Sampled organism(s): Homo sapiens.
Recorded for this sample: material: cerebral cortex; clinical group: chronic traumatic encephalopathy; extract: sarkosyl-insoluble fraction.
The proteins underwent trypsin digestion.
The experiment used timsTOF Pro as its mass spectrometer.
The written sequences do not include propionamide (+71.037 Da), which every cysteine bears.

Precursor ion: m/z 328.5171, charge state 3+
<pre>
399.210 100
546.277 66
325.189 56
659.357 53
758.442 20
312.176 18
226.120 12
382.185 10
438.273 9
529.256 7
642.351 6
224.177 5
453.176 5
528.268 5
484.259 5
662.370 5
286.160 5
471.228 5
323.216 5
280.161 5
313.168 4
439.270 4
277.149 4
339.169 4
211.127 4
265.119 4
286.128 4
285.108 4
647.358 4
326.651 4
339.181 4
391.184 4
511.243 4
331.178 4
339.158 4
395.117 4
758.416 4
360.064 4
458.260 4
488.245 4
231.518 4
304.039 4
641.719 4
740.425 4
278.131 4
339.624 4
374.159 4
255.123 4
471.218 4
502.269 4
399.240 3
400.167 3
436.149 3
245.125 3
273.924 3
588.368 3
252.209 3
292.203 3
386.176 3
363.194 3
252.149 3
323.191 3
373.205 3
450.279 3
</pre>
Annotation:
ion	m/z
y3	399.210
y4	546.277
b3	325.189
y5	659.357
y6	758.442
y2	312.176
b2	226.120
y3-NH3	382.185
b4	438.273
y4-NH3	529.256
y4-H2O	528.268
y6-H2O	740.425
Top candidate: PQVLFSHR (0.98)
PTMs: none | Precursor error: -5.5 ppm | Share of listed intensity explained: 64% | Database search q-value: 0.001 | Source protein: Actin-related protein 2/3 complex subunit 2 (ARPC2, O15144) | Residues: 196-203 | Cleavage: one end was not made by the enzyme | Residues whose order the peaks leave open: P1-Q2, H7-R8